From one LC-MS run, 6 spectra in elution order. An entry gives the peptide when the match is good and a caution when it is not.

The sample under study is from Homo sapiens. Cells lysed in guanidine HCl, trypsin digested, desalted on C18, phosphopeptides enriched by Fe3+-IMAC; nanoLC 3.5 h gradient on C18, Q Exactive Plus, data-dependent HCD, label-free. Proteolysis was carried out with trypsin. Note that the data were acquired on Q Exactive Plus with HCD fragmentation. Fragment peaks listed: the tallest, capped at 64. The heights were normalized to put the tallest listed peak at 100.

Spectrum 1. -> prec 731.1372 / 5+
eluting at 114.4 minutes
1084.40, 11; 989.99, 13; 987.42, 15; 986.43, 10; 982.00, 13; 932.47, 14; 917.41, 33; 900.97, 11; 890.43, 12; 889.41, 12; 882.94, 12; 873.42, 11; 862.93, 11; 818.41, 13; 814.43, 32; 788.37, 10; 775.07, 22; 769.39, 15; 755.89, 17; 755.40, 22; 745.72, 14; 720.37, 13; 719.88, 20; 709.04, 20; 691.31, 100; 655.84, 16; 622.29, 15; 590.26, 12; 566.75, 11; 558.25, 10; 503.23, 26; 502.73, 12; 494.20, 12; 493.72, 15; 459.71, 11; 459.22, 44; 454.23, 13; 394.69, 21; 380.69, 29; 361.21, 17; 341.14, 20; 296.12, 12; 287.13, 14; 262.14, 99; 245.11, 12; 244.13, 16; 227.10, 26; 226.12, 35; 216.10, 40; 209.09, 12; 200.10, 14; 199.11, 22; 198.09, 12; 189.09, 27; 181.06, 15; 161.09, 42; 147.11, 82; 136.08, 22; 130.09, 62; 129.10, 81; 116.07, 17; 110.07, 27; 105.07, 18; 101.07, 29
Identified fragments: 147.11 -> y1 +K | 262.14 -> y2 +D | 361.21 -> y3 +V | 814.43 -> y7 | 189.09 -> b2 +TS | 622.29 -> b5 +NRY | 129.10 -> y1-H2O | 130.09 -> y1-NH3 | 244.13 -> y2-H2O | 245.11 -> y2-NH3 | 900.97 -> y16-H3PO4²⁺ | 691.31 -> b6-H3PO4 | 788.37 -> b7-H3PO4 | 394.69 -> b7-H3PO4²⁺ | 917.41 -> b8-H3PO4 | 1084.40 -> b9-H2O | 502.73 -> b9-H3PO4²⁺ | 566.75 -> b10-H3PO4²⁺ | 161.09 -> a2 | 198.09 -> internal SQ-H2O | 199.11 -> internal PE-CO | 200.10 -> internal QA | 209.09 -> internal PE-H2O | 216.10 -> internal SQ | 227.10 -> internal PE | 287.13 -> internal SQA | 341.14 -> internal PEN | 454.23 -> internal PENL | 101.07 -> Imm-Q | 110.07 -> Imm-H | 136.08 -> Imm-Y | 503.23 -> b9-H3PO4²⁺ M+1
Sequence: TSNRYS[Phospho]PESQAQSVHHQRPGSRVS[Phospho]PENLVDK isolated at M+1
P(correct): 0.65
Runners-up: TSNRYS[Phospho]PESQAQSVHHQRPGS[Phospho]RVSPENLVDK isolated at M+1, 0.15; something else, 0.20
The peaks do not settle the modification site.

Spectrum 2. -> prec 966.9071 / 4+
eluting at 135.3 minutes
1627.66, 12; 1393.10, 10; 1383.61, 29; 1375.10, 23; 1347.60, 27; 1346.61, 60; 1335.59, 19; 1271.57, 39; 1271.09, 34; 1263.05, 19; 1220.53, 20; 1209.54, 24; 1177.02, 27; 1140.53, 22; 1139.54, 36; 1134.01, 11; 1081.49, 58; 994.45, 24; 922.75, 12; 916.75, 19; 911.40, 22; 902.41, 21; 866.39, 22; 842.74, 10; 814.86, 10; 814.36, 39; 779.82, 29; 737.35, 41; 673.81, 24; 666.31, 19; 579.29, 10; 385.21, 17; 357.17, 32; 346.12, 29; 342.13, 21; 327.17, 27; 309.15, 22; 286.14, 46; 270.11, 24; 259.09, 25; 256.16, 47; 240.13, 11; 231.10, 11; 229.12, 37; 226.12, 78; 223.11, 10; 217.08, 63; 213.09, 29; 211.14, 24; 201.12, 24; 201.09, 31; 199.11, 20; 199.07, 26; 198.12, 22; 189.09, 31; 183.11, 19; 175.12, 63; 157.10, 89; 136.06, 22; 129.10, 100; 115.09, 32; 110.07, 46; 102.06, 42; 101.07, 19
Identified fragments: 175.12 -> y1 +R | 226.12 -> y3²⁺ +FE | 579.29 -> y4 +Q | 666.31 -> y5 +S | 737.35 -> y6 +A | 866.39 -> y7 +E | 994.45 -> y8 +Q | 1081.49 -> y9 +S | 1209.54 -> y10 +Q | 1346.61 -> y11 +H | 673.81 -> y11²⁺ | 157.10 -> b2 +VG | 256.16 -> b3 +V | 385.21 -> b4 +E | 902.41 -> b9 | 814.36 -> y14-H3PO4²⁺ | 129.10 -> a2 | 189.09 -> internal TS | 199.07 -> internal SE-H2O | 199.11 -> internal TP | 201.09 -> internal EA | 201.12 -> internal VE-CO | 213.09 -> internal ET-H2O | 217.08 -> internal SE | 229.12 -> internal VE | 231.10 -> internal ET | 259.09 -> internal EE | 286.14 -> internal GVE | 309.15 -> internal TPQ-H2O | 327.17 -> internal TPQ | 346.12 -> internal SEE | 357.17 -> internal GVEA | 101.07 -> Imm-Q | 102.06 -> Imm-E | 110.07 -> Imm-H
Sequence: VGVEASEETPQTSSSSARPGT[Phospho]PS[Phospho]DHQSQEASQFER isolated at M+1
P(correct): 0.10
Runners-up: VGVEASEETPQTS[Phospho]SSSARPGTPS[Phospho]DHQSQEASQFER isolated at M+1, 0.05; VGVEASEETPQTSS[Phospho]SSARPGTPS[Phospho]DHQSQEASQFER isolated at M+1, 0.05; VGVEASEETPQTS[Phospho]SSSARPGT[Phospho]PSDHQSQEASQFER isolated at M+1, 0.05; something else, 0.75
The peaks do not settle the modification site.

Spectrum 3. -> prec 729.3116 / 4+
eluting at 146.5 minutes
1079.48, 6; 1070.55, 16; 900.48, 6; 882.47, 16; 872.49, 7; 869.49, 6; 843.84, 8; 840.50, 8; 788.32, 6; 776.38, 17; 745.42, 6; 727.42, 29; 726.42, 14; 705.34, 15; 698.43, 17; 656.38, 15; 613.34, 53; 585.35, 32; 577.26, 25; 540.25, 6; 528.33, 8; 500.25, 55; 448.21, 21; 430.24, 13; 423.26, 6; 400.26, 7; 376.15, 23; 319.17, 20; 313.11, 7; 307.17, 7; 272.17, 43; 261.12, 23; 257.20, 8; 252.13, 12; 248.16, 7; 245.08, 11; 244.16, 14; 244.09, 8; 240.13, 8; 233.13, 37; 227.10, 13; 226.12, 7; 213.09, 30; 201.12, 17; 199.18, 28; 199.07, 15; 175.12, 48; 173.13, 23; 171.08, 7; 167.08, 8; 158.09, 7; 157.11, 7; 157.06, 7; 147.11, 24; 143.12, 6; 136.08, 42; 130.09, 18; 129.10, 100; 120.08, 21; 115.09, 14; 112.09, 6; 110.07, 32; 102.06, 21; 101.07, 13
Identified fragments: 175.12 -> y1 +R | 319.17 -> y3 +GS | 448.21 -> y4 +E | 577.26 -> y5 +E | 705.34 -> y6 +K | 776.38 -> y7 +A | 1079.48 -> y10 +SSE | 540.25 -> y10²⁺ | 158.09 -> b3²⁺ +RAS | 500.25 -> b5 +QG | 613.34 -> b6 +L | 307.17 -> b6²⁺ | 726.42 -> b7 +L | 900.48 -> b9 +SS | 157.11 -> y1-H2O | 882.47 -> b9-H2O | 585.35 -> a6 | 698.43 -> a7 | 872.49 -> a9 | 101.07 -> Imm-Q | 102.06 -> Imm-E | 112.09 -> Imm-R-NH3
Sequence: RASQGLLSSIENS[Phospho]ES[Phospho]DSSEAKEEGSR isolated at M+1
P(correct): 0.25
Runners-up: RASQGLLSS[Phospho]IENS[Phospho]ESDSSEAKEEGSR isolated at M+1, 0.20; RASQGLLS[Phospho]SIENS[Phospho]ESDSSEAKEEGSR isolated at M+1, 0.15; RASQGLLSS[Phospho]IENSES[Phospho]DSSEAKEEGSR isolated at M+1, 0.10; something else, 0.30
The peaks do not settle the modification site.

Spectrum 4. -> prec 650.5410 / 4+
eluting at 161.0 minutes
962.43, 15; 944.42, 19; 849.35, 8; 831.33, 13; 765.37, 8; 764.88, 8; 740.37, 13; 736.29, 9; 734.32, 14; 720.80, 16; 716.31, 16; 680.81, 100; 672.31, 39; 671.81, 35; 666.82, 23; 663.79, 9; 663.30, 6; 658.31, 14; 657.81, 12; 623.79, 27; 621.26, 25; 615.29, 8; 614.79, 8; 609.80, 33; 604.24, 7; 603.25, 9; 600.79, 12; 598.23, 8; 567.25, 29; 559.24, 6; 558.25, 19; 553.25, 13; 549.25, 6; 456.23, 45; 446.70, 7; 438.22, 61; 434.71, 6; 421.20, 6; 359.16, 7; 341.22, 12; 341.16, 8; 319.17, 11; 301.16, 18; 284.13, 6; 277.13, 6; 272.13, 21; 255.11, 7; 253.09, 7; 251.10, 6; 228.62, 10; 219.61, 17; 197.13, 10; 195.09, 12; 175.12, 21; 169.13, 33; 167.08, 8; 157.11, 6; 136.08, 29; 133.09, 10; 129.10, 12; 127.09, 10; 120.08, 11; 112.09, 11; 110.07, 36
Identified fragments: 175.12 -> y1 +R | 319.17 -> y3 +GS | 456.23 -> y4 +H | 228.62 -> y4²⁺ | 734.32 -> y6 +YD | 849.35 -> y7 +D | 962.43 -> y8 +L | 272.13 -> b2 +RD | 359.16 -> b3 +S | 621.26 -> b5 +FD | 736.29 -> b6 +D | 446.70 -> b7²⁺ +R | 720.80 -> b12²⁺ | 157.11 -> y1-H2O | 301.16 -> y3-H2O | 438.22 -> y4-H2O | 219.61 -> y4-H2O²⁺ | 553.25 -> y5-H2O | 277.13 -> y5-H2O²⁺ | 716.31 -> y6-H2O | 831.33 -> y7-H2O | 944.42 -> y8-H2O | 255.11 -> b2-NH3 | 341.16 -> b3-H2O | 603.25 -> b5-H2O | 558.25 -> b10-H3PO4²⁺ | 598.23 -> b10-H2O²⁺ | 614.79 -> b11-H3PO4²⁺ | 671.81 -> b12-H3PO4²⁺ | 169.13 -> internal PV-CO | 195.09 -> internal HG | 197.13 -> internal PV | 253.09 -> internal DH | 110.07 -> Imm-H | 112.09 -> Imm-R-NH3 | 120.08 -> Imm-F | 136.08 -> Imm-Y | 672.31 -> b12-H3PO4²⁺ M+1
Sequence: RDSFDDRGPS[Phospho]LNPVLDYDHGSR isolated at M+1
P(correct): 0.85
Runners-up: RDSFDDRGPSLNPVLDYDHGS[Phospho]R isolated at M+1, 0.15
The peaks do not settle the modification site.

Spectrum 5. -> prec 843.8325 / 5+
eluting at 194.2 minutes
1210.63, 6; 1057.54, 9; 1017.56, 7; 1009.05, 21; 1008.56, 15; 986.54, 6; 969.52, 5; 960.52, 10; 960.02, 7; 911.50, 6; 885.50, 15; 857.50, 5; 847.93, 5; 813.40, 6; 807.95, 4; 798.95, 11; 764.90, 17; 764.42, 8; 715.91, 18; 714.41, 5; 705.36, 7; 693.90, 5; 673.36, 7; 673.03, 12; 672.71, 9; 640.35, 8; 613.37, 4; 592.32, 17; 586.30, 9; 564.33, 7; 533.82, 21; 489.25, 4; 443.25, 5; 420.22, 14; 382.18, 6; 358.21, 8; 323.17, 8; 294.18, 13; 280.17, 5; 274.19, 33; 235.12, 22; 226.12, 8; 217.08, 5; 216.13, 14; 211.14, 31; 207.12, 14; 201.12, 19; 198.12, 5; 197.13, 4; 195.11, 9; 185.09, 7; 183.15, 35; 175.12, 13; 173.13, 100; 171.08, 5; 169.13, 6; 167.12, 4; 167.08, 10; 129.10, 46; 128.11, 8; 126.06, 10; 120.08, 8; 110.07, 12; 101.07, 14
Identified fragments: 175.12 -> y1 +R | 274.19 -> y2 +V | 613.37 -> y5 +PLE | 714.41 -> y6 +T | 533.82 -> y9²⁺ +PVR | 764.90 -> y13²⁺ | 201.12 -> b2 +TV | 986.54 -> b9 | 715.91 -> y13-H3PO4²⁺ | 847.93 -> y15-H3PO4²⁺ | 1057.54 -> y19-H3PO4²⁺ | 280.17 -> b3-H2O | 173.13 -> a2 | 294.18 -> internal PPV | 323.17 -> internal PPQ | 358.21 -> internal PLF | 382.18 -> internal FPH | 420.22 -> internal PPPQ | 592.32 -> internal PLFPH | 101.07 -> Imm-Q | 110.07 -> Imm-H | 120.08 -> Imm-F
Sequence: TVPLFPHPPVPSLSTSESKPPPQPS[Phospho]PPTS[Phospho]PVRTPLEVR isolated at M+2
P(correct): 0.50
Runners-up: TVPLFPHPPVPSLSTSESKPPPQPS[Phospho]PPT[Phospho]SPVRTPLEVR isolated at M+2, 0.05; TVPLFPHPPVPS[Phospho]LSTSESKPPPQPSPPTS[Phospho]PVRTPLEVR isolated at M+2, 0.05; TVPLFPHPPVPSLSTSES[Phospho]KPPPQPSPPTS[Phospho]PVRTPLEVR isolated at M+2, 0.05; something else, 0.35
The peaks do not settle the modification site.

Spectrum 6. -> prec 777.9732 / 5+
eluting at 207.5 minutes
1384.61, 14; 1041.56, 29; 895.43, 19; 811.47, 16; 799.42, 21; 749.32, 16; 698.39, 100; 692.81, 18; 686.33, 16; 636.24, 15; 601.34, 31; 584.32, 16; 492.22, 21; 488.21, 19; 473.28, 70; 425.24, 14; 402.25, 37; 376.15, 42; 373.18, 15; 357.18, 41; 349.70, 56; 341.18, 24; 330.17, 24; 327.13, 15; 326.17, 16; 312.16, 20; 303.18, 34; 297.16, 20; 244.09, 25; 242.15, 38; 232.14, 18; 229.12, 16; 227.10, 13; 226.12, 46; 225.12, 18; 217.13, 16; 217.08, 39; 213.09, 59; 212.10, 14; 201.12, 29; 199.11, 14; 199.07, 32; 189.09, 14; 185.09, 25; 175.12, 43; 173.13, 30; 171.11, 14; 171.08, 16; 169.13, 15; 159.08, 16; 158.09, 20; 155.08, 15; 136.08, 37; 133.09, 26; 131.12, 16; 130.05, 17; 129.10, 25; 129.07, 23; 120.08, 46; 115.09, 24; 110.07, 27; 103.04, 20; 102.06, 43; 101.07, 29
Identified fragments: 175.12 -> y1 +R | 232.14 -> y2 +G | 303.18 -> y3 +A | 402.25 -> y4 +V | 473.28 -> y5 +A | 601.34 -> y6 +Q | 698.39 -> y7 +P | 349.70 -> y7²⁺ | 811.47 -> y8 +L | 1041.56 -> y10 +TE | 895.43 -> y17²⁺ | 242.15 -> b2 +LQ | 357.18 -> b3 +D | 686.33 -> b6 +ISE | 799.42 -> b7 +L | 158.09 -> y1-NH3 | 584.32 -> y6-NH3 | 341.18 -> y7-NH3²⁺ | 225.12 -> b2-NH3 | 297.16 -> internal PQA | 312.16 -> internal ISE-H2O | 330.17 -> internal ISE | 636.24 -> internal PDGDHN | 101.07 -> Imm-Q | 102.06 -> Imm-E | 110.07 -> Imm-H
Sequence: LQDISELLATGAGLS[Phospho]ESEAEPDGDHNITELPQAVAGR isolated at M+2
P(correct): 0.35
Runners-up: LQDISELLATGAGLSES[Phospho]EAEPDGDHNITELPQAVAGR isolated at M+2, 0.30; LQDISELLAT[Phospho]GAGLSESEAEPDGDHNITELPQAVAGR isolated at M+2, 0.20
The peaks do not settle the modification site.